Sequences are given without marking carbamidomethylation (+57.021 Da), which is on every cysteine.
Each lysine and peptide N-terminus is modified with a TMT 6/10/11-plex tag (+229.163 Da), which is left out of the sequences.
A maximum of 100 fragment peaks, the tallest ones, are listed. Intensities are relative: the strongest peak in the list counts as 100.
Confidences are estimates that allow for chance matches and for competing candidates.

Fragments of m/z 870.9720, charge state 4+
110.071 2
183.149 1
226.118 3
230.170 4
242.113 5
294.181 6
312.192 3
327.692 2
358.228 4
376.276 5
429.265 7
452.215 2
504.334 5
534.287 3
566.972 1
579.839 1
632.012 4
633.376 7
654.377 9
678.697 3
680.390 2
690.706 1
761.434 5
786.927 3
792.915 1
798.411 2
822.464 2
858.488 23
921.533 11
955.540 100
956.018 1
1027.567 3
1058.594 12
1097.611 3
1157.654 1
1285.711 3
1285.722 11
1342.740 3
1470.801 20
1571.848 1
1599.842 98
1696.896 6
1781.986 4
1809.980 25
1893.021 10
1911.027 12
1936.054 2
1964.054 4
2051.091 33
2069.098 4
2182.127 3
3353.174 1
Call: QAPQPAVHVQGQEPLTASMLAAAPPQEQK (99%)
Mods: only the fixed ones | Mass error: -0.3 ppm | Matched intensity: 92% | Cleavages seen: 22 of 28 | Species: Homo sapiens | Termini: one end was not made by the enzyme | Residues whose order the peaks leave open: P3-Q4, P5-A6, A17-S18, M19-A21
Assignments:
110.071 → H immonium
226.118 → PQ internal
230.170 → whole tag
294.181 → PLT-H2O internal
312.192 → PLT internal
358.228 → b1
376.276 → y1
429.265 → b2
452.215 → PPQE internal
504.334 → y2
633.376 → y3
654.377 → b4
761.434 → y4
822.464 → b6
858.488 → y5
921.533 → b7
955.540 → y6
956.018 → b16++
1058.594 → b8
1097.611 → y8
1157.654 → b9
1285.722 → b10
1342.740 → b11
1470.801 → b12
1571.848 → a13
1599.842 → b13
1696.896 → b14
1781.986 → a15
1809.980 → b15
1893.021 → b16-H2O
1911.027 → b16
1964.054 → b17-H2O
2051.091 → b18-H2O
2069.098 → b18
2182.127 → b19-H2O

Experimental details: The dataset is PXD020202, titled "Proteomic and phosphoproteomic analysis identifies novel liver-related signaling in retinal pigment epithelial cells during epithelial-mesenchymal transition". The biological source of the sample is Homo sapiens. Sample conditions: strain: hiPSC-derived retinal pigment epithelium (from IMR-90 fibroblast iPSCs); material: cells. Protease for the digest: trypsin. For these measurements the instrument was Q Exactive. Fragment m/z values are singly charged equivalents where a charge could be assigned, and as recorded otherwise.